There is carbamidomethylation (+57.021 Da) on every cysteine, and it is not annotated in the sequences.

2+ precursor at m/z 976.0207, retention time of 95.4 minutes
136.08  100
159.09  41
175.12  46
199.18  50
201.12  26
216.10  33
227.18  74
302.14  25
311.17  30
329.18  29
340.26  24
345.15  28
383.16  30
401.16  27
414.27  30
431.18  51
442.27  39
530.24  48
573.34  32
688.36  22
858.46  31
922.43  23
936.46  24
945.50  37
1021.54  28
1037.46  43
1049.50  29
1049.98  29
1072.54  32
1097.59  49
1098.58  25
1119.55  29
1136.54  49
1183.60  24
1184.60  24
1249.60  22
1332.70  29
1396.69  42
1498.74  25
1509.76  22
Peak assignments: 1136.54 (y11+), 175.12 (y1+), 1037.46 (y10+), 1396.69 (y13+), 442.27 (b5+), 216.10 (b3+), 1072.54 (y11-CH4SO+), 311.17 (b4-H2O+), 414.27 (a5+), 329.18 (b4+), 340.26 (int. LII), 922.43 (y9+), 1509.76 (y14+), 1249.60 (y12+)
Leading candidate: AGSLIIFIVDASGSM[+15.9949]ALNR
Est. probability: 99%
Other possibilities: n/a
Theoretical neutral mass: 1950.0244 Da
Precursor error: +1.2 ppm
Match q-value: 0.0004
Organism: Ectocarpus siliculosus
Observed mass: 1950.027 Da

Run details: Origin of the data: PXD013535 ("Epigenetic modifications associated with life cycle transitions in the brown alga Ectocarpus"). Material from Ectocarpus siliculosus was analysed. enzyme=trypsin. Which instrument and fragmentation? Q Exactive HF-X and HCD.